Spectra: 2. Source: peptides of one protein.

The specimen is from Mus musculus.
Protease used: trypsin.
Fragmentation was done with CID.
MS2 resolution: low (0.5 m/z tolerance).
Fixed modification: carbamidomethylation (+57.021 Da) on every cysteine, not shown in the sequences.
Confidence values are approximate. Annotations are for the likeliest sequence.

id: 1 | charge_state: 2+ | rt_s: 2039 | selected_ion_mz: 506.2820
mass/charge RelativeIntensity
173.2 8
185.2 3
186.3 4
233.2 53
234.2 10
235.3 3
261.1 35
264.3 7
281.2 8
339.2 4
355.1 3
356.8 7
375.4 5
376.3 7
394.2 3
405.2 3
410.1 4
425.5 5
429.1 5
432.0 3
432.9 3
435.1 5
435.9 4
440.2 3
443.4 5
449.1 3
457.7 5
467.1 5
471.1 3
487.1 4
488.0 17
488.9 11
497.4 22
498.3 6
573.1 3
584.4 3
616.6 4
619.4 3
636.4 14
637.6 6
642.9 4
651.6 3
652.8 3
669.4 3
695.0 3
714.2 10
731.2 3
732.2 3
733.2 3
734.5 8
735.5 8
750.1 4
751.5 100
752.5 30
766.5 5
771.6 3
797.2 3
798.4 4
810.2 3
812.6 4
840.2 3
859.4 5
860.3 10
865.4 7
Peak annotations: 233.2 is a2, 261.1 is b2, 281.2 is y2, 497.4 is prec-H2O++, 619.4 is y5-NH3, 636.4 is y5, 637.6 is y5 isotope, 751.5 is y6, 752.5 is y6 isotope
Rank 1: FLDQNLQK(+6)
Estimated confidence: confident, 99%
Close rivals: -

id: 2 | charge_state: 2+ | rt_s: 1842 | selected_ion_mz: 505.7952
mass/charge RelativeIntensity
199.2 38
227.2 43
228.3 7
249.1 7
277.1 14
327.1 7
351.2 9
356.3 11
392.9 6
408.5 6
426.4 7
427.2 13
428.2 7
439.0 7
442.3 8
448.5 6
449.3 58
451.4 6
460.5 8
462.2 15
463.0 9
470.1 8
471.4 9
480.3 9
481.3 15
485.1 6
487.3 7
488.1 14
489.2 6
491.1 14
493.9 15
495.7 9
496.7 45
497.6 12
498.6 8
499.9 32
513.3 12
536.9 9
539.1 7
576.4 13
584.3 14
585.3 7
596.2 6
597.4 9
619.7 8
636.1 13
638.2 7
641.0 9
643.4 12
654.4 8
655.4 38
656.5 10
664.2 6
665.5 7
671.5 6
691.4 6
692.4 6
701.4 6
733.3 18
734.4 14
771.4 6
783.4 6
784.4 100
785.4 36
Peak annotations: 199.2 is a2, 227.2 is b2, 327.1 is y3, 356.3 is b3, 426.4 is y4, 427.2 is b4, 449.3 is y9++, 480.3 is b5-H2O, 496.7 is prec-H2O++, 513.3 is y5, 584.3 is y6, 655.4 is y7, 656.5 is y7 isotope, 771.4 is b8, 784.4 is y8, 785.4 is y8 isotope
Rank 1: LLEAASVSSK(+6)
Estimated confidence: confident, 99%
Close rivals: -

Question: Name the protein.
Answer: Desmoplakin (Dsp, E9Q557).